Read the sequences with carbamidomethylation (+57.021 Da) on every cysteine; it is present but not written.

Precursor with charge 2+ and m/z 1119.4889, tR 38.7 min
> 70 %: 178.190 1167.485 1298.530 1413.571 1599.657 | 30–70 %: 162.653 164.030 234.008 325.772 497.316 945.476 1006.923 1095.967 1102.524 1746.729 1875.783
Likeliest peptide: PKHEFSVDMTCGGCAEAVSR
Match confidence: 90%
Competing matches: none
Modifications: only the fixed ones; Elemental formula: C91H144N28O32S3; Theoretical neutral mass: 2236.9664 Da; Share of listed intensity explained: 56%; Source protein: Copper transport protein ATOX1 (ATOX1, O00244); Protein positions: 2-21; Taxon: Homo sapiens; Precursor neutral mass: 2236.963 Da; Order taken from the database: P1-K2, S6-V7, T10-R20
Ion assignments:
1006.92,y_18++
1167.49,y_11
1298.53,y_12
1413.57,y_13
1599.66,y_15
1746.73,y_16
1875.78,y_17

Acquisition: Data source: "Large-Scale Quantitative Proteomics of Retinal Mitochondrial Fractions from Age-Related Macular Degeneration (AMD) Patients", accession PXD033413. The sample was taken from Homo sapiens. The sample: material: retinal pigment epithelium, organelle-enriched fraction; clinical group: no AMD (Minnesota Grading System stage 1). Digested with trypsin. Spectra from Orbitrap Fusion Lumos.